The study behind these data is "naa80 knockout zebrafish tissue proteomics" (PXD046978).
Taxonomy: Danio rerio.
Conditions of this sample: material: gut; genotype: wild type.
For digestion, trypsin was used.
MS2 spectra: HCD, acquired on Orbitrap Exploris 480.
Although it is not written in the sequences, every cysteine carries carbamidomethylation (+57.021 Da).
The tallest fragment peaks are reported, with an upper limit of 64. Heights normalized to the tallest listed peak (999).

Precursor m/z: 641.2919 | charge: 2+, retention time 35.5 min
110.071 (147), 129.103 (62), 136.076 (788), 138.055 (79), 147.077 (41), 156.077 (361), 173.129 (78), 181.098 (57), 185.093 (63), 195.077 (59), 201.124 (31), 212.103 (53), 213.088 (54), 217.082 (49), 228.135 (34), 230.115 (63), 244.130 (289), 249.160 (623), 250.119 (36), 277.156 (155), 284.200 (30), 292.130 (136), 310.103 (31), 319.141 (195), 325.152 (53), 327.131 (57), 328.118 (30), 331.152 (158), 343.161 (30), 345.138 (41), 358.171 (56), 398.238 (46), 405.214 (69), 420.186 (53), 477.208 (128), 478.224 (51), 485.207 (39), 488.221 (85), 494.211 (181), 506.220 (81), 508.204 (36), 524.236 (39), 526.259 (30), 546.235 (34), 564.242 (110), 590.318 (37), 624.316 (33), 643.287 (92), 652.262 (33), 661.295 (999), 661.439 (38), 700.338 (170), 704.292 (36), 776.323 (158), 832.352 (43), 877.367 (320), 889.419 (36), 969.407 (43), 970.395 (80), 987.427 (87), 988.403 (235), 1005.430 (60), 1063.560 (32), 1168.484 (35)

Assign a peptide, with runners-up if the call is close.
1. LYQTDPSGTYH (99%)

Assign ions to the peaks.
- imm. H, 110.07
- imm. Y, 136.08
- y(1), 156.08
- int PS, 185.09
- int QT-18, 212.10
- int DP, 213.09
- int TD, 217.08
- int QT, 230.12
- a(2), 249.16
- b(2), 277.16
- int YQ, 292.13
- y(2), 319.14
- y(6)^2, 331.15
- int PSGT, 343.16
- b(3), 405.21
- y(3), 420.19
- y(4), 477.21
- y(9)-18^2, 494.21
- int YQTD, 508.20
- y(5)-18, 546.24
- y(5), 564.24
- y(6)-18, 643.29
- y(6), 661.30
- b(6)-18, 700.34
- y(7), 776.32
- y(8), 877.37
- y(9)-18, 987.43
- y(9)-17, 988.40
- y(9), 1005.43
- y(10), 1168.48

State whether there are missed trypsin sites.
The peptide contains none.